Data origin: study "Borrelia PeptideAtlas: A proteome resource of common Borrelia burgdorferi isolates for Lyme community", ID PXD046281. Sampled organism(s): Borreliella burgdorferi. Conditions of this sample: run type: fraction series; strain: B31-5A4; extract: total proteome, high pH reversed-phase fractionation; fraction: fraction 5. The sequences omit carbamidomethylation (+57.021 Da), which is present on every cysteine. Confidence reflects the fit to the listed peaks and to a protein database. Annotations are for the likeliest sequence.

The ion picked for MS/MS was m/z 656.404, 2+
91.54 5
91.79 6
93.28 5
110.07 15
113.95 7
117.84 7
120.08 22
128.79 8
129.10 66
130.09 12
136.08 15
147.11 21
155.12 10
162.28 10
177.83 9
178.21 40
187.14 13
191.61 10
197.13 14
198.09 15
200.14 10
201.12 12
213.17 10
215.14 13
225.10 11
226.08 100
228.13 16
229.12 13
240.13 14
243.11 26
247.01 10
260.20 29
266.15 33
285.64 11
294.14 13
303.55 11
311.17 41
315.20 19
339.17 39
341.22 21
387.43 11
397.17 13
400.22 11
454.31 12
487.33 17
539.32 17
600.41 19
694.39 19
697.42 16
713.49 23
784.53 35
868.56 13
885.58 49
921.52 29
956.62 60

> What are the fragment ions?
147.11: y1, 260.20: y2, 487.33: y4, 600.41: y5, 713.49: y6, 228.13: b2, 341.22: b3, 129.10: y1-H2O, 130.09: y1-NH3, 200.14: a2

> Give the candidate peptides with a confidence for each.
(ac)-GKIEELIINLK, probability 0.90

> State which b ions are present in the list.
b2 and b3.

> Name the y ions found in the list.
y1, y2, y4, y5 and y6.

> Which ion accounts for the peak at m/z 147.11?
The peak at m/z 147.11 comes from y1, that is, the last residue (K), charge 1+.